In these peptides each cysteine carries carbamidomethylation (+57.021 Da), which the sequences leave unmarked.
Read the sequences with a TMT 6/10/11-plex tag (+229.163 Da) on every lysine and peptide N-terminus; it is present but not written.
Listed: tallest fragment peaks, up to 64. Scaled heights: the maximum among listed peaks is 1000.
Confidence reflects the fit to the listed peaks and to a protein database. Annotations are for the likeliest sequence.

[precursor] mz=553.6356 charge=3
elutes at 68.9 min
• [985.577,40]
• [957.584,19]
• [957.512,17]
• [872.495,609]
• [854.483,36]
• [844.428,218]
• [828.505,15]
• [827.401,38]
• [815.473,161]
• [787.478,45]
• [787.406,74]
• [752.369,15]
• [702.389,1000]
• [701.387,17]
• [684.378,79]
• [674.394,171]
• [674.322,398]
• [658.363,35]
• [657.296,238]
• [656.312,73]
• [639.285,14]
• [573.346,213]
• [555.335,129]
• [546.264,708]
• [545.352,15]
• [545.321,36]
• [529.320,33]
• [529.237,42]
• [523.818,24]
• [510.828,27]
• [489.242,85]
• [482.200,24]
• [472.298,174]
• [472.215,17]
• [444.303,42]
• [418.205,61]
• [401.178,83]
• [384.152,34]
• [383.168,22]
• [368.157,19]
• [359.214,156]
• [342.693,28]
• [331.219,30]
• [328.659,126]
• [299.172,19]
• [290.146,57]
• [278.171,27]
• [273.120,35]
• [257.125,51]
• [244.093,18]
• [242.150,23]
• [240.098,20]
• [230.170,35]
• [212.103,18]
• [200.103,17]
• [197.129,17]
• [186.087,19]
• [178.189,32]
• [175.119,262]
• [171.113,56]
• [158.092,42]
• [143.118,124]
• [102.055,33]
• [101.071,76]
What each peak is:
y1	175.119
y2	290.146
y3	418.205
y4	489.242
y5	546.264
y6	674.322
y7	787.406
y8	844.428
y9	957.512
b1	359.214
b2	472.298
b3	573.346
b4	702.389
b5	815.473
b6	872.495
b7	985.577
y1-17	158.092
y2-17	273.120
y3-17	401.178
y4-17	472.215
y5-17	529.237
y6-18	656.312
y6-17	657.296
y6-18(2+)	328.659
y8-17	827.401
b3-18	555.335
b4-18	684.378
b6-18	854.483
a1	331.219
a2	444.303
a3	545.352
a4	674.394
a5	787.478
a7	957.584
int. IG-28	143.118
int. IG	171.113
int. QG	186.087
int. AQ	200.103
int. LQ	242.150
int. QD	244.093
int. QGA	257.125
int. GLQ	299.172
imm Q	101.071
imm E	102.055
whole tag	230.170
Proposed sequence: EITEIGLQGAQDR
Certainty: very high
PTMs: only the fixed ones | Chemical formula: C67[13C]4H120N19[15N]O25 | Monoisotopic mass: 1657.8838 Da | Bonds covered: 12 of 12 | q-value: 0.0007 | Protein match: Polyunsaturated fatty acid lipoxygenase ALOX15 (ALOX15, P16050) | Position in protein: 501-513 | Taxon: Homo sapiens | Observed mass: 1657.885 Da

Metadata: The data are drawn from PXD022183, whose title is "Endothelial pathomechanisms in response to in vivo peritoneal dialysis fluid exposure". Taxonomy: Homo sapiens. Peptides were produced with trypsin as the protease. Precursors were fragmented using HCD; instrument: Q Exactive.